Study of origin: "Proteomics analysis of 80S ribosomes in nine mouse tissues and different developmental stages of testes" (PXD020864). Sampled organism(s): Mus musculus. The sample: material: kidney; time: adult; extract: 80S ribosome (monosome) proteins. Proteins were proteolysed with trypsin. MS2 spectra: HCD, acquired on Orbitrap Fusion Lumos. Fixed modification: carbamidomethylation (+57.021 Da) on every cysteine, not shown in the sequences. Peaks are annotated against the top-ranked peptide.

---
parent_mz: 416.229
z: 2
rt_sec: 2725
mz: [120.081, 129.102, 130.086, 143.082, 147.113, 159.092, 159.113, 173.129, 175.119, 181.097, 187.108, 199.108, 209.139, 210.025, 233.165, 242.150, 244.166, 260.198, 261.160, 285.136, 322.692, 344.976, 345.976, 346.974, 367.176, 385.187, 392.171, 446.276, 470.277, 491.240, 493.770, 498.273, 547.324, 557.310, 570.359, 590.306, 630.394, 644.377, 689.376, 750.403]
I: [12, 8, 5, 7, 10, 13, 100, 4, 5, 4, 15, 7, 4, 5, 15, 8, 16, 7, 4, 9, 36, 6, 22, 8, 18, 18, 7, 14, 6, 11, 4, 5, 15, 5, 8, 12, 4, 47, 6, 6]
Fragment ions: y5+ at 590.306, y4+ at 491.240, b2+ at 242.150, b1+ at 143.082, y3+ at 392.171, y6+ at 689.376, y1+ at 175.119
Sequence: [Carbamyl]-VVVVGCR - weak, 40%
Observed mass: 830.443 Da